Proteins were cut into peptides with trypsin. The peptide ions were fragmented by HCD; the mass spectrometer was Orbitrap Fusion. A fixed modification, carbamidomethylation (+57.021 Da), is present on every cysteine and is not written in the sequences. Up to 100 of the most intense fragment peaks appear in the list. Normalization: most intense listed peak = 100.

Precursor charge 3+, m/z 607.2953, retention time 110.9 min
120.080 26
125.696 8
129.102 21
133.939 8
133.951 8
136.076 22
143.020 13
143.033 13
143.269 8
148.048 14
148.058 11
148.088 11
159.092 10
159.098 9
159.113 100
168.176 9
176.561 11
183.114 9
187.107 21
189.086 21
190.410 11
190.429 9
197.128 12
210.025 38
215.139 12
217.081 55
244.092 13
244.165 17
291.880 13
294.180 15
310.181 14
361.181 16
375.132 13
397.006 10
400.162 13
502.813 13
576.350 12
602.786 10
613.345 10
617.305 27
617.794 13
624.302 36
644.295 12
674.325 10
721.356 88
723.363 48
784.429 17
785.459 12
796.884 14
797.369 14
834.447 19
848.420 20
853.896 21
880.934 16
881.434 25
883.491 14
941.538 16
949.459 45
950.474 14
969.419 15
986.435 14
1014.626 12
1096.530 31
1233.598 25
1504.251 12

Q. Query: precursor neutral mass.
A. The expression (m/z − 1.00728) × 3 evaluates to 1818.864 Da.

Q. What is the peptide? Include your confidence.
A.
1) INEMVHFDLPGQEER[Label:13C(6)] - 0.99

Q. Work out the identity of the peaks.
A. y2 310.181, y5 624.302, y6 721.356, y6 2+ 361.181, y7 834.447, y8 949.459, y9 1096.530, y10 1233.598, y10 2+ 617.305, y13 2+ 796.884, y14 2+ 853.896, b8 986.435, b8-NH3 969.419, int(NEM) 375.132, int(HFD) 400.162, imm(F) 120.080